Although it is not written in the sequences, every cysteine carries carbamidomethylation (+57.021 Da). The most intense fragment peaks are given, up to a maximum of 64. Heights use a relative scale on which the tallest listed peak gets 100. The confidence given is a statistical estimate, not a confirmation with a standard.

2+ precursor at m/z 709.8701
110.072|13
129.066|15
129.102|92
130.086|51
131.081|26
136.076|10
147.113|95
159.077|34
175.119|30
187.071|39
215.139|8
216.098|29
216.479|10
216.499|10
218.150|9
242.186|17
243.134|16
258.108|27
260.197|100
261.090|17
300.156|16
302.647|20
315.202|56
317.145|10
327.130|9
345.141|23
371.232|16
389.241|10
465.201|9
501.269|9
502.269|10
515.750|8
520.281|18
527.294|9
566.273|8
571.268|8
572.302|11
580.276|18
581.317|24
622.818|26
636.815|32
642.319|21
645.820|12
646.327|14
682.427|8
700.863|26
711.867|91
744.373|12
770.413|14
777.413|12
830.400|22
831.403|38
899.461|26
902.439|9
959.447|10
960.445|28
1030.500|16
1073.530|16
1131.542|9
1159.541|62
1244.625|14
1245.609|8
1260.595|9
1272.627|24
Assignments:
y1 +K 147.113
y2 +L 260.197
y3 +E 389.241
y4 +M 520.281
y6 +KE 777.413
y9²⁺ +LRD 581.317
b2 +AG 129.066
b3 +E 258.108
b5 +LR 527.294
b6 +D 642.319
b7 +K 770.413
b8 +E 899.461
b9 +M 1030.500
b9²⁺ 515.750
b10 +E 1159.541
b10²⁺ 580.276
b11 +L 1272.627
b11²⁺ 636.815
y1-H2O 129.102
y1-NH3 130.086
y2-H2O 242.186
y3-H2O 371.232
y4-H2O 502.269
b10-H2O²⁺ 571.268
a10 1131.542
a11 1244.625
precursor-H2O²⁺ 700.863
int GE-CO 159.077
int GE 187.071
int EL-CO 215.139
int EL 243.134
int EM 261.090
int GEL 300.156
ID: AGELRDKEMELK
Reliability: very high
Chemical formula: C59H103N17O21S
Calculated mass: 1417.7235 Da
Explained intensity: 60%
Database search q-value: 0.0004
Neutral mass: 1417.726 Da
Residues the ladder does not order: A1-G2, L4-R5

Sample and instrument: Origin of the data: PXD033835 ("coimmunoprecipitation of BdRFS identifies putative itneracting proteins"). The analysed material came from Brachypodium distachyon. Recorded for this sample: material: leaf; health: healthy; extract: co-immunoprecipitation eluate, in-gel trypsin digest. Proteins were proteolysed with trypsin. Acquisition details: instrument Q Exactive HF, fragmentation HCD.